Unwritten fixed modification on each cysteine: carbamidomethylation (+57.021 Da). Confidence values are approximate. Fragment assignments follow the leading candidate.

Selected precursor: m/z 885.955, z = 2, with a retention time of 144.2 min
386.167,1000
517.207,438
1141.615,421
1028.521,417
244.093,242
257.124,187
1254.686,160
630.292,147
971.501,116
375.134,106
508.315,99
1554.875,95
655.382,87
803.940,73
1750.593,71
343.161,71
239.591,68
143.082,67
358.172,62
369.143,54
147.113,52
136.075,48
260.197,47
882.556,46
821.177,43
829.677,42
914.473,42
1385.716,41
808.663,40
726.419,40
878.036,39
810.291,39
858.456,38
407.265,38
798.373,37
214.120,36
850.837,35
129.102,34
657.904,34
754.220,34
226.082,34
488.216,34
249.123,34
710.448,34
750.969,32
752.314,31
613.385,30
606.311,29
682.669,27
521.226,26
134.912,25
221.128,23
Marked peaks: [(386.167, "b3"), (517.207, "b4"), (1141.615, "y11"), (1028.521, "y10"), (244.093, "internal NE"), (257.124, "b2"), (1254.686, "y12"), (630.292, "b5"), (971.501, "y9"), (375.134, "internal NEM"), (508.315, "y4"), (655.382, "y5"), (143.082, "b1"), (358.172, "a3"), (369.143, "b3-NH3"), (147.113, "y1"), (260.197, "y2"), (914.473, "y8"), (726.419, "y6"), (407.265, "y3"), (129.102, "y1-H2O"), (226.082, "internal NE-H2O"), (488.216, "internal NEMI"), (249.123, "internal FT"), (221.128, "internal FT-CO")]
Top hit: (+43.01)-VNEMIIGGGMAFTFLK
Assignment confidence: 90%
Monoisotopic mass: 1769.8844 Da | Explained intensity: 77% | From protein: Phosphoglycerate kinase 1 (Pgk1, P16617) | Position in protein: 231-246 | Precursor neutral mass: 1769.895 Da

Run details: The sample was prepared from Rattus norvegicus. For digestion, trypsin was used. The instrument in this experiment was Q Exactive.